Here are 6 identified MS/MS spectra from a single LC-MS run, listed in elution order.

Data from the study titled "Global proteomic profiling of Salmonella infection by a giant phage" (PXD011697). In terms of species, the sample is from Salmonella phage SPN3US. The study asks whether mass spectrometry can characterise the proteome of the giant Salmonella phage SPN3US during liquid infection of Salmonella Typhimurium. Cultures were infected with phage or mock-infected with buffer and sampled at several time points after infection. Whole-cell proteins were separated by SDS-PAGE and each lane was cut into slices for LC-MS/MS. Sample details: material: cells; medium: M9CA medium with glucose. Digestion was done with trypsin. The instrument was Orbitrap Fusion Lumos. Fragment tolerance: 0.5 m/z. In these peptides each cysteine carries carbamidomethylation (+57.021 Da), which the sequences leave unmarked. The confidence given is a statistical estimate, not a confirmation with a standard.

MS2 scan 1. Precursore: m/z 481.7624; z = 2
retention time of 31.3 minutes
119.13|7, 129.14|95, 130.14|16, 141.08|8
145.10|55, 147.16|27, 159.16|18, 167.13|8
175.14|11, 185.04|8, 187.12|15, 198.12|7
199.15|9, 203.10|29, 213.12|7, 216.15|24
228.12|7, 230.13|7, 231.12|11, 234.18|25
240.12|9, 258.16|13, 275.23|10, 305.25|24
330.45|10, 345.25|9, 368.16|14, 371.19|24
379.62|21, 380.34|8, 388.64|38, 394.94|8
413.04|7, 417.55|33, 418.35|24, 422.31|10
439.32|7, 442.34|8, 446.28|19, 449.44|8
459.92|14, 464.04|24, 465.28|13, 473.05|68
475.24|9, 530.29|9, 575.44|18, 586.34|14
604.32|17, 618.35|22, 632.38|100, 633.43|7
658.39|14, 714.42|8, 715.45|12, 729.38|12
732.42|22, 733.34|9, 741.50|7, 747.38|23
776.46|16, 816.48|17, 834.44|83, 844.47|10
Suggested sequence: KSEAEIASK, probability 99%
Bonds covered: 6 of 8
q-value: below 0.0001
Fragment annotation:
119.13|7 <?>, 129.14|95 <y1-H2O>, 130.14|16 <?>, 141.08|8 <?>
145.10|55 <?>, 147.16|27 <y1>, 159.16|18 <?>, 167.13|8 <?>
175.14|11 <?>, 185.04|8 <?>, 187.12|15 <?>, 198.12|7 <b2-H2O>
199.15|9 <b2-NH3>, 203.10|29 <?>, 213.12|7 <?>, 216.15|24 <b2>
228.12|7 <?>, 230.13|7 <?>, 231.12|11 <?>, 234.18|25 <y2>
240.12|9 <?>, 258.16|13 <?>, 275.23|10 <?>, 305.25|24 <y3>
330.45|10 <?>, 345.25|9 <b3>, 368.16|14 <?>, 371.19|24 <?>
379.62|21 <?>, 380.34|8 <?>, 388.64|38 <?>, 394.94|8 <?>
413.04|7 <?>, 417.55|33 <y8 2+>, 418.35|24 <?>, 422.31|10 <?>
439.32|7 <?>, 442.34|8 <?>, 446.28|19 <?>, 449.44|8 <?>
459.92|14 <?>, 464.04|24 <?>, 465.28|13 <?>, 473.05|68 <parent-H2O 2+>
475.24|9 <?>, 530.29|9 <y5-NH3>, 575.44|18 <?>, 586.34|14 <?>
604.32|17 <?>, 618.35|22 <y6>, 632.38|100 <?>, 633.43|7 <?>
658.39|14 <b6>, 714.42|8 <?>, 715.45|12 <?>, 729.38|12 <b7>
732.42|22 <?>, 733.34|9 <?>, 741.50|7 <?>, 747.38|23 <y7>
776.46|16 <?>, 816.48|17 <b8>, 834.44|83 <y8>, 844.47|10 <?>

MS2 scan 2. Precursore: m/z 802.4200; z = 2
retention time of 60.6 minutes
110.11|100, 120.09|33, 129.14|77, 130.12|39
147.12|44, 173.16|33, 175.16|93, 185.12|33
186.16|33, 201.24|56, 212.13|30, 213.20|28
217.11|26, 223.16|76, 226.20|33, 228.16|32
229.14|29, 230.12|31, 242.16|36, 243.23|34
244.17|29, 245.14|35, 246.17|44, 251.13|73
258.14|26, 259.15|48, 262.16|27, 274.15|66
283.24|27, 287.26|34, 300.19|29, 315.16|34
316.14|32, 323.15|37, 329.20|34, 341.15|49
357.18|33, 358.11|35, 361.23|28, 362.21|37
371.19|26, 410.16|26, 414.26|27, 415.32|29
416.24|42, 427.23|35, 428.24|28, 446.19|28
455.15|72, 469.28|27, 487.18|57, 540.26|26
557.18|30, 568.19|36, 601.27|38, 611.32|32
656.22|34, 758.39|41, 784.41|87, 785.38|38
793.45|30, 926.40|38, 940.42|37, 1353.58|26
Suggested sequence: HLEAQVWEHIVSR, probability 98%
Bonds covered: 7 of 12
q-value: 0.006
From protein: Uncharacterized protein (SPN3US_0213, G5DEV6)
Fragment annotation:
110.11|100 <?>, 120.09|33 <?>, 129.14|77 <?>, 130.12|39 <?>
147.12|44 <?>, 173.16|33 <?>, 175.16|93 <y1>, 185.12|33 <?>
186.16|33 <?>, 201.24|56 <?>, 212.13|30 <?>, 213.20|28 <?>
217.11|26 <?>, 223.16|76 <a2>, 226.20|33 <?>, 228.16|32 <?>
229.14|29 <?>, 230.12|31 <?>, 242.16|36 <?>, 243.23|34 <?>
244.17|29 <?>, 245.14|35 <?>, 246.17|44 <?>, 251.13|73 <b2>
258.14|26 <?>, 259.15|48 <?>, 262.16|27 <y2>, 274.15|66 <?>
283.24|27 <?>, 287.26|34 <?>, 300.19|29 <?>, 315.16|34 <?>
316.14|32 <?>, 323.15|37 <?>, 329.20|34 <?>, 341.15|49 <?>
357.18|33 <?>, 358.11|35 <?>, 361.23|28 <y3>, 362.21|37 <b3-H2O>
371.19|26 <y6 2+>, 410.16|26 <?>, 414.26|27 <?>, 415.32|29 <?>
416.24|42 <?>, 427.23|35 <?>, 428.24|28 <?>, 446.19|28 <?>
455.15|72 <?>, 469.28|27 <?>, 487.18|57 <?>, 540.26|26 <?>
557.18|30 <?>, 568.19|36 <?>, 601.27|38 <?>, 611.32|32 <y5>
656.22|34 <?>, 758.39|41 <?>, 784.41|87 <?>, 785.38|38 <?>
793.45|30 <parent-H2O 2+>, 926.40|38 <y7>, 940.42|37 <?>, 1353.58|26 <y11>

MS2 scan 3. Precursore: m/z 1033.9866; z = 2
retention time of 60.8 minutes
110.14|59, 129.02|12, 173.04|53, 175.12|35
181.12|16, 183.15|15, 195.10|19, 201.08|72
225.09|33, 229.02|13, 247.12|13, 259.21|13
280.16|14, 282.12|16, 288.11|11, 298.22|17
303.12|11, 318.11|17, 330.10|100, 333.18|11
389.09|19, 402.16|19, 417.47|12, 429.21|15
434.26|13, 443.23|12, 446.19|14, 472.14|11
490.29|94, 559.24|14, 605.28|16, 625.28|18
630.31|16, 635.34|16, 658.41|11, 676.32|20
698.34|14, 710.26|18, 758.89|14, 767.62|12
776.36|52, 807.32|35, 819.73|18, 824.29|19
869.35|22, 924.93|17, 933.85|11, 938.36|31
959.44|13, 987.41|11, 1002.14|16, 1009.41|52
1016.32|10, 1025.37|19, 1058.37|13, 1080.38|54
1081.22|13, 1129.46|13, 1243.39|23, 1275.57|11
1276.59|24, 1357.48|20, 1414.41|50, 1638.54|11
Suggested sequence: TVEVSHGNYAAMMADTITR, probability 99%
Bonds covered: 16 of 18
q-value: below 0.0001
Fragment annotation:
110.14|59 <immonium H>, 129.02|12 <?>, 173.04|53 <a2>, 175.12|35 <y1>
181.12|16 <?>, 183.15|15 <b2-H2O>, 195.10|19 <?>, 201.08|72 <b2>
225.09|33 <?>, 229.02|13 <?>, 247.12|13 <?>, 259.21|13 <?>
280.16|14 <?>, 282.12|16 <?>, 288.11|11 <?>, 298.22|17 <?>
303.12|11 <?>, 318.11|17 <?>, 330.10|100 <b3>, 333.18|11 <?>
389.09|19 <y3>, 402.16|19 <?>, 417.47|12 <?>, 429.21|15 <b4>
434.26|13 <?>, 443.23|12 <?>, 446.19|14 <?>, 472.14|11 <y4-H2O>
490.29|94 <y4>, 559.24|14 <?>, 605.28|16 <y5>, 625.28|18 <a6>
630.31|16 <?>, 635.34|16 <b6-H2O>, 658.41|11 <?>, 676.32|20 <y6>
698.34|14 <?>, 710.26|18 <b7>, 758.89|14 <?>, 767.62|12 <?>
776.36|52 <y14 2+>, 807.32|35 <y7>, 819.73|18 <y15 2+>, 824.29|19 <b8>
869.35|22 <y16 2+>, 924.93|17 <?>, 933.85|11 <y17 2+>, 938.36|31 <y8>
959.44|13 <?>, 987.41|11 <b9>, 1002.14|16 <?>, 1009.41|52 <y9>
1016.32|10 <?>, 1025.37|19 <?>, 1058.37|13 <b10>, 1080.38|54 <y10>
1081.22|13 <y10 M+1>, 1129.46|13 <b11>, 1243.39|23 <y11 or b12-NH3>, 1275.57|11 <?>
1276.59|24 <?>, 1357.48|20 <y12>, 1414.41|50 <y13>, 1638.54|11 <y15>

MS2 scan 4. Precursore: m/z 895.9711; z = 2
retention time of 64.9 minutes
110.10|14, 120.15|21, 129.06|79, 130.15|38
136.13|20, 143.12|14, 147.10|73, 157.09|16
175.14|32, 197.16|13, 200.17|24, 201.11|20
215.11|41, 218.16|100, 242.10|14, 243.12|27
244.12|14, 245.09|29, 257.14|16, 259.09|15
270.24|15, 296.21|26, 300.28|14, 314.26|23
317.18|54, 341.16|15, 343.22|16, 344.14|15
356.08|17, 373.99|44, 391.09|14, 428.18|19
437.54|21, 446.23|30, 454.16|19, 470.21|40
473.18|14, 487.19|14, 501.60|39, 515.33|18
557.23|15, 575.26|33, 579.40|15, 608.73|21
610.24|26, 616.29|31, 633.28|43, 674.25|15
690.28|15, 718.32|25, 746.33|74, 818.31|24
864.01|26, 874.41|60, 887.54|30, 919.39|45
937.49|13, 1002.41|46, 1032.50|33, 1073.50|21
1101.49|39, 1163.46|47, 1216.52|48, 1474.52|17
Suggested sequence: RLAEYIQQVDEEVAK, probability 99%
Bonds covered: 13 of 14
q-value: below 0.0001
Fragment annotation:
110.10|14 <?>, 120.15|21 <?>, 129.06|79 <a1>, 130.15|38 <?>
136.13|20 <immonium Y>, 143.12|14 <?>, 147.10|73 <y1>, 157.09|16 <?>
175.14|32 <?>, 197.16|13 <?>, 200.17|24 <y2-H2O>, 201.11|20 <?>
215.11|41 <?>, 218.16|100 <y2>, 242.10|14 <a2>, 243.12|27 <?>
244.12|14 <?>, 245.09|29 <?>, 257.14|16 <?>, 259.09|15 <?>
270.24|15 <b2>, 296.21|26 <?>, 300.28|14 <?>, 314.26|23 <?>
317.18|54 <y3>, 341.16|15 <b3>, 343.22|16 <?>, 344.14|15 <?>
356.08|17 <?>, 373.99|44 <?>, 391.09|14 <?>, 428.18|19 <y4-H2O>
437.54|21 <?>, 446.23|30 <y4>, 454.16|19 <?>, 470.21|40 <b4>
473.18|14 <?>, 487.19|14 <?>, 501.60|39 <?>, 515.33|18 <?>
557.23|15 <y5-H2O>, 575.26|33 <y5>, 579.40|15 <?>, 608.73|21 <b10 2+>
610.24|26 <?>, 616.29|31 <b5-NH3>, 633.28|43 <b5>, 674.25|15 <?>
690.28|15 <y6>, 718.32|25 <a6>, 746.33|74 <b6>, 818.31|24 <?>
864.01|26 <?>, 874.41|60 <b7>, 887.54|30 <?>, 919.39|45 <?>
937.49|13 <?>, 1002.41|46 <b8>, 1032.50|33 <?>, 1073.50|21 <?>
1101.49|39 <b9>, 1163.46|47 <?>, 1216.52|48 <b10>, 1474.52|17 <b12>

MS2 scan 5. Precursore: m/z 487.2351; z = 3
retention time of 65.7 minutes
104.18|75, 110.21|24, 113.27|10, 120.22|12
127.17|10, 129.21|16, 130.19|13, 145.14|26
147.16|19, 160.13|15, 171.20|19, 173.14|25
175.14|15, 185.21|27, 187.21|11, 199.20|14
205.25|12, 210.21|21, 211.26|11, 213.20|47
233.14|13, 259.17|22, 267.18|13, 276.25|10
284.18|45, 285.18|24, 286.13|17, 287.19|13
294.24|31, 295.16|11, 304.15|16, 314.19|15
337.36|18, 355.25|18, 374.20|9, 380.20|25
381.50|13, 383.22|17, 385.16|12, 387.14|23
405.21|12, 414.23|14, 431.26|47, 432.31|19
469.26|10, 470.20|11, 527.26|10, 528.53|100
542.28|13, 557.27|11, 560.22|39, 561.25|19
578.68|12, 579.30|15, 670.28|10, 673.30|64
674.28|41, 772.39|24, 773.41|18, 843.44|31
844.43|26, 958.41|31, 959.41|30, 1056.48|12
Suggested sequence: DGMTPDAVIEHFK, probability 99%
Bonds covered: 11 of 12
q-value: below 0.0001
Fragment annotation:
104.18|75 <immonium M>, 110.21|24 <?>, 113.27|10 <?>, 120.22|12 <?>
127.17|10 <?>, 129.21|16 <?>, 130.19|13 <?>, 145.14|26 <?>
147.16|19 <y1>, 160.13|15 <?>, 171.20|19 <?>, 173.14|25 <b2>
175.14|15 <?>, 185.21|27 <?>, 187.21|11 <?>, 199.20|14 <?>
205.25|12 <?>, 210.21|21 <?>, 211.26|11 <?>, 213.20|47 <?>
233.14|13 <?>, 259.17|22 <?>, 267.18|13 <?>, 276.25|10 <?>
284.18|45 <?>, 285.18|24 <?>, 286.13|17 <?>, 287.19|13 <?>
294.24|31 <y2>, 295.16|11 <?>, 304.15|16 <b3>, 314.19|15 <?>
337.36|18 <y5 2+>, 355.25|18 <?>, 374.20|9 <?>, 380.20|25 <?>
381.50|13 <?>, 383.22|17 <?>, 385.16|12 <b8-H2O 2+>, 387.14|23 <b4-H2O or y6 2+>
405.21|12 <b4>, 414.23|14 <y3-NH3>, 431.26|47 <y3>, 432.31|19 <y3 M+1>
469.26|10 <?>, 470.20|11 <?>, 527.26|10 <?>, 528.53|100 <y9 2+>
542.28|13 <y4-H2O>, 557.27|11 <?>, 560.22|39 <y4>, 561.25|19 <y4 M+1>
578.68|12 <?>, 579.30|15 <y10 2+>, 670.28|10 <?>, 673.30|64 <y5>
674.28|41 <?>, 772.39|24 <y6>, 773.41|18 <?>, 843.44|31 <y7>
844.43|26 <?>, 958.41|31 <y8>, 959.41|30 <?>, 1056.48|12 <?>

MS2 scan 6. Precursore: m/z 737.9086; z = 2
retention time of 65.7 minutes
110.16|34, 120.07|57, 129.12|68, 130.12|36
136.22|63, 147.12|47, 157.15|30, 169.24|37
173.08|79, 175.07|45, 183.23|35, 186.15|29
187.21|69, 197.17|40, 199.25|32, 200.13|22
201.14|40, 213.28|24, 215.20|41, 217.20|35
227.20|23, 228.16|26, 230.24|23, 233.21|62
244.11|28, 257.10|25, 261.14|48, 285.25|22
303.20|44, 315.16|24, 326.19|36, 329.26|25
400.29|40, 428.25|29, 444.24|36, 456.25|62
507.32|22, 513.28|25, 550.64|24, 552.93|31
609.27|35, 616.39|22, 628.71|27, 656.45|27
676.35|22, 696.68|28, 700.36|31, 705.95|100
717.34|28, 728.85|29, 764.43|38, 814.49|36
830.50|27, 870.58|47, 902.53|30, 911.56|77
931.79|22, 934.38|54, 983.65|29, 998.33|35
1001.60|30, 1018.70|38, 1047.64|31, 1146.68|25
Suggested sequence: KGEILGISGLM[Oxidation]GAGR, probability 90%
Bonds covered: 8 of 14
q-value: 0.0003
Fragment annotation:
110.16|34 <?>, 120.07|57 <?>, 129.12|68 <?>, 130.12|36 <?>
136.22|63 <?>, 147.12|47 <?>, 157.15|30 <y1-H2O>, 169.24|37 <?>
173.08|79 <?>, 175.07|45 <y1>, 183.23|35 <?>, 186.15|29 <b2>
187.21|69 <?>, 197.17|40 <?>, 199.25|32 <?>, 200.13|22 <?>
201.14|40 <?>, 213.28|24 <?>, 215.20|41 <?>, 217.20|35 <?>
227.20|23 <?>, 228.16|26 <?>, 230.24|23 <?>, 233.21|62 <?>
244.11|28 <?>, 257.10|25 <?>, 261.14|48 <?>, 285.25|22 <y3-H2O>
303.20|44 <y3>, 315.16|24 <b3>, 326.19|36 <?>, 329.26|25 <?>
400.29|40 <?>, 428.25|29 <b4>, 444.24|36 <?>, 456.25|62 <?>
507.32|22 <y5>, 513.28|25 <a5>, 550.64|24 <?>, 552.93|31 <?>
609.27|35 <?>, 616.39|22 <?>, 628.71|27 <?>, 656.45|27 <?>
676.35|22 <?>, 696.68|28 <?>, 700.36|31 <?>, 705.95|100 <?>
717.34|28 <?>, 728.85|29 <parent-H2O 2+>, 764.43|38 <y8>, 814.49|36 <?>
830.50|27 <?>, 870.58|47 <?>, 902.53|30 <?>, 911.56|77 <?>
931.79|22 <?>, 934.38|54 <y10>, 983.65|29 <?>, 998.33|35 <?>
1001.60|30 <?>, 1018.70|38 <?>, 1047.64|31 <y11>, 1146.68|25 <?>